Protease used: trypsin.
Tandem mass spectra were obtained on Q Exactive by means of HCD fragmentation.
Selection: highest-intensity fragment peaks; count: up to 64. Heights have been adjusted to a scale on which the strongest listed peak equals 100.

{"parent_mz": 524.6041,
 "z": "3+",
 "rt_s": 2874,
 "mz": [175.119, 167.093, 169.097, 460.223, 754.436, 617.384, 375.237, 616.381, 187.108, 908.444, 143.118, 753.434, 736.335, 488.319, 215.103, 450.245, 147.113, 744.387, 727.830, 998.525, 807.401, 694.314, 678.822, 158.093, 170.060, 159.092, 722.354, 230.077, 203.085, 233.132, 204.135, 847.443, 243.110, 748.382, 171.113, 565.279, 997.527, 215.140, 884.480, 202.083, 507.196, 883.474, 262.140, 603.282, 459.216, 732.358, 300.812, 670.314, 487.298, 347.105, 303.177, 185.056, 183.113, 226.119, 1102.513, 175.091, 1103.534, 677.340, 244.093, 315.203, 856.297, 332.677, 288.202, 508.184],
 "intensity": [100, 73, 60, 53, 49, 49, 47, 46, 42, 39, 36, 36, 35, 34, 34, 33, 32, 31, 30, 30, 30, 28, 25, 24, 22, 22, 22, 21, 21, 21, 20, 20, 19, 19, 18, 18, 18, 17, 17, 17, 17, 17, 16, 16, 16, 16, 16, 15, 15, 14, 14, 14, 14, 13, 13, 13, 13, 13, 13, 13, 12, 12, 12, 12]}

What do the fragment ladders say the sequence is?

Converting the precursor at m/z 524.6041 (3+) to neutral mass gives 1570.790 Da.

Beginning at water plus a proton (19.018), read the y ions from the C-terminus:
y1 175.119: +156.101 = R
y2 303.177: +128.058 = Q
y3 450.245: +147.068 = F
y4 565.279: +115.034 = D
y5 694.314: +129.035 = E
y6 807.401: +113.087 = L/I
y7 908.444: +101.043 = T
y8 1102.513: +194.069 = H(+57.02)
MH+ minus the last y ion: 469.28 = a stretch that the mass alone does not identify

That gives {469.28}H(+57.02)TLEDFQR; these steps do not settle the rest. Mass does not tell L from I, so L stands for either.

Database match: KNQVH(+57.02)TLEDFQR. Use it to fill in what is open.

- KNQV: calculated 469.265, observed 469.28
The peptide's calculated mass is 1570.785 Da.

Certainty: probable
Peak labels: 158.09 is y1-NH3 | 175.12 is y1 | 226.12 is b2-NH3 | 303.18 is y2 | 332.68 is b5 2+ | 450.25 is y3 | 565.28 is y4 | 694.31 is y5 | 722.35 is y11 2+ | 748.38 is b6-NH3 | 807.40 is y6 | 908.44 is y7 | 1102.51 is y8